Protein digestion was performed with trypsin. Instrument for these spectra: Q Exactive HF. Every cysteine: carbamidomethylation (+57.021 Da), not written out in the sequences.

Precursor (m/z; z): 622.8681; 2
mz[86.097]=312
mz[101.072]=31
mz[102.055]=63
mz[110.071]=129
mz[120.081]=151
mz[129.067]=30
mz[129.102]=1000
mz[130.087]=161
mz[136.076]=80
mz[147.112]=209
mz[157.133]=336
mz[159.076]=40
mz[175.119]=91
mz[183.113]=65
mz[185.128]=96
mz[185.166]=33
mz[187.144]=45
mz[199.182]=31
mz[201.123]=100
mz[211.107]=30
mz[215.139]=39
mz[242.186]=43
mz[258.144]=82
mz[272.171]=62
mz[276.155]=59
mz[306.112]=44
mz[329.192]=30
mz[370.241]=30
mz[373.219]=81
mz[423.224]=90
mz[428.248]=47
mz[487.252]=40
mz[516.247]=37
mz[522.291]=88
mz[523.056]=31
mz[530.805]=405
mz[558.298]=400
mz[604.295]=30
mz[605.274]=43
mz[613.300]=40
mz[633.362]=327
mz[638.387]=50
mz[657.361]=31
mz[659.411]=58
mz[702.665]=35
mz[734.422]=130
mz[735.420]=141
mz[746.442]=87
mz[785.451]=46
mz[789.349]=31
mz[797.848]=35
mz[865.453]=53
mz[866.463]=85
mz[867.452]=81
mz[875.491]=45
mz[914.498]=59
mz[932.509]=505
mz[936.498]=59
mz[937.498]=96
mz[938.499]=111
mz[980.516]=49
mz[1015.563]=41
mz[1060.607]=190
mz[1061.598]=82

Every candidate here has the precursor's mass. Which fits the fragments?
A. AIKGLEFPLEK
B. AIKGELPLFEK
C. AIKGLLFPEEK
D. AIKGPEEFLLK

Option B. Matched b and y ions stand at 9 for A, 11 for B, 8 for C and 7 for D.

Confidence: firm, 99%
Fragment annotation: y1 147.11; y2 276.16; y3 423.22; y5 633.36; y6 746.44; y7 875.49; y8 932.51; y9 1060.61; y9^2+ 530.81; b2 185.13; b4 370.24; y1-H2O 129.10; y1-NH3 130.09; y2-H2O 258.14; y8-H2O 914.50; y9-NH3^2+ 522.29; a2 157.13; int IK 242.19; int IKGE 428.25; int PLFE 487.25; Imm-L/I 86.10; Imm-E 102.06; Imm-F 120.08
Another precursor seems to contribute: TGM[Oxidation]AMTFITPR/2 at m/z 621.31, with b2 159.08; y1 175.12; y2 272.17; b3 306.11; y3 373.22; y6 734.42; y7 865.45; y8 936.50